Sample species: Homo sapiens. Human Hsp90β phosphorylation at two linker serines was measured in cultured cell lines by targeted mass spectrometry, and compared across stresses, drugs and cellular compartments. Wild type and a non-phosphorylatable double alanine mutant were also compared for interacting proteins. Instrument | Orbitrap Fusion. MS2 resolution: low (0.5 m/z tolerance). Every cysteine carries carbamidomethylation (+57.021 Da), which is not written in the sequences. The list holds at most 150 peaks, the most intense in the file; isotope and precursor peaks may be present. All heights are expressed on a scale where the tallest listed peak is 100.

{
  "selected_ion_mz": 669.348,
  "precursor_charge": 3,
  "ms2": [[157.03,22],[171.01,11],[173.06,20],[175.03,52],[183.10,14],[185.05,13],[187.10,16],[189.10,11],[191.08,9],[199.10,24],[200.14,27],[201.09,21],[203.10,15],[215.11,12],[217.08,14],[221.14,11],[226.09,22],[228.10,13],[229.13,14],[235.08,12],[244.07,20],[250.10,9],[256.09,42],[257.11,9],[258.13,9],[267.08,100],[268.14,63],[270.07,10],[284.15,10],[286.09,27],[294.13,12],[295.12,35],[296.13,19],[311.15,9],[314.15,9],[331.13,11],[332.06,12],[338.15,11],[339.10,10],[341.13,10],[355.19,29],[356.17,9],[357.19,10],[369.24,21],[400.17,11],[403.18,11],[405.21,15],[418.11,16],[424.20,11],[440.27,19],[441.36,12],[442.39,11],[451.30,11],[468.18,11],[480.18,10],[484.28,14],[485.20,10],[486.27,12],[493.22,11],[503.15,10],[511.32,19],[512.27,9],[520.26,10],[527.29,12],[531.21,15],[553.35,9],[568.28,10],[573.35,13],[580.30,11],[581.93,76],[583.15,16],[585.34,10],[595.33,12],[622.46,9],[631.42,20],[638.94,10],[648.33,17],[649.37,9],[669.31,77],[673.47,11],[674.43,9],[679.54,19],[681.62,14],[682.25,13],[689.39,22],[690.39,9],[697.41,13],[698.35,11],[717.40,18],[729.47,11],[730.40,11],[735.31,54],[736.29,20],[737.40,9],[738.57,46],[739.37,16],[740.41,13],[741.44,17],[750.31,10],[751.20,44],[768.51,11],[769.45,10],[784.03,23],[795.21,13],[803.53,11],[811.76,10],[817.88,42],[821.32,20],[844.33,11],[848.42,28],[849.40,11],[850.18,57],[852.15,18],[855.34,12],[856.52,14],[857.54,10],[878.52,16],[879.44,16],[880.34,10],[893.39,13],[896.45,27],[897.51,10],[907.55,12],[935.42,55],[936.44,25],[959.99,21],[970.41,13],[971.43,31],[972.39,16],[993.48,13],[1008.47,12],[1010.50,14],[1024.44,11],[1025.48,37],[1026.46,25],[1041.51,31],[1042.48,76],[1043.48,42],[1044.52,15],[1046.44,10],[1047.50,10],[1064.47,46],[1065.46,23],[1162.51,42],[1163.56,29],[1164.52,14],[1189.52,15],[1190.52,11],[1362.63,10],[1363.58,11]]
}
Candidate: SSENILTVHEQANVESLK(+8)
Posterior probability: 99%
Modifications: a heavy SILAC label on K18 | Formula: C78[13C]6H140N22[15N]2O32 | Organism: Homo sapiens | Observed mass: 2005.022 Da
Identified fragments: 157.03 is b2-H2O, 175.03 is b2, 250.10 is y2-H2O, 268.14 is y2, 286.09 is b3-H2O, 338.15 is y3-NH3, 355.19 is y3, 356.17 is y3 isotope, 418.11 is b4, 484.28 is y4, 531.21 is b5, 581.93 is y10++, 631.42 is y11++, 697.41 is y6, 738.57 is y13++, 844.33 is b8, 852.15 is y15++, 879.44 is y8-NH3, 880.34 is y8-NH3 isotope, 896.45 is y8, 897.51 is y8 isotope, 959.99 is y17++, 1025.48 is y9, 1026.46 is y9 isotope, 1162.51 is y10, 1163.56 is y10 isotope, 1362.63 is y12, 1363.58 is y12 isotope